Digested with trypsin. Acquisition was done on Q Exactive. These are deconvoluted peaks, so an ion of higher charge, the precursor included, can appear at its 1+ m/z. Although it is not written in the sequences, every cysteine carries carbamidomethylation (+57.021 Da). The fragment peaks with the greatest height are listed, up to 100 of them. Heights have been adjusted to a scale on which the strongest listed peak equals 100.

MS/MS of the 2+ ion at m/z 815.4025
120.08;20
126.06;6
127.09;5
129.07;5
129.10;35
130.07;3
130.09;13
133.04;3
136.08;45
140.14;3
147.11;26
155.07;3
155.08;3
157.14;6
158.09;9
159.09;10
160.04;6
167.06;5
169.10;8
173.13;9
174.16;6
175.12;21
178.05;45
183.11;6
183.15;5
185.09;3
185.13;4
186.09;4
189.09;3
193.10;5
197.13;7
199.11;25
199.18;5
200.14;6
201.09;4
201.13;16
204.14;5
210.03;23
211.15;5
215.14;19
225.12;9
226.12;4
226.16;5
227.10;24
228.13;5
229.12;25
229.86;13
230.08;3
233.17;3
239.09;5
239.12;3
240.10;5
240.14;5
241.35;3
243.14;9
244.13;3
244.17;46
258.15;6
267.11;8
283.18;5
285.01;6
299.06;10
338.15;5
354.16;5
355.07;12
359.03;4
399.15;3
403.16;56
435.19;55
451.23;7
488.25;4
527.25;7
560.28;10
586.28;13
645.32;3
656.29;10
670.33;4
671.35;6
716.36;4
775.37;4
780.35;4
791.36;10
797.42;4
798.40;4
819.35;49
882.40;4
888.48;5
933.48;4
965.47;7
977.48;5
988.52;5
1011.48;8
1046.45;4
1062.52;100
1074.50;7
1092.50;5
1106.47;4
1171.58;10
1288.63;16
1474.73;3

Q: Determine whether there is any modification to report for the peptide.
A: No, none to report.

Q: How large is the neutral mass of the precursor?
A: (m/z − 1.00728) × 2 = 1628.790 Da.

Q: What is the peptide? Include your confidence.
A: LDLPEPGKEDEYPK
Chance of being right: 99%
Other candidates: n/a

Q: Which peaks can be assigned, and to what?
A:
mz,ion
129.10,y1-H2O
130.09,y1-NH3
136.08,Y immonium
147.11,y1
201.13,a2
226.16,y2-H2O
229.12,b2
244.17,y2
283.18,PGK internal
527.25,PGKED internal
656.29,PGKEDE internal
780.35,y6
965.47,y8
1062.52,y9
1288.63,y11

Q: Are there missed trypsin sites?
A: 1; cleavage was missed after K8.

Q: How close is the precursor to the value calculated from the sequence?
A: The error is -1.8 ppm relative to the theoretical m/z of 815.4040.

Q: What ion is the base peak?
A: Assignment for m/z 1062.52: y9, i.e. the last 9 residues (PGKEDEYPK), charge 1+.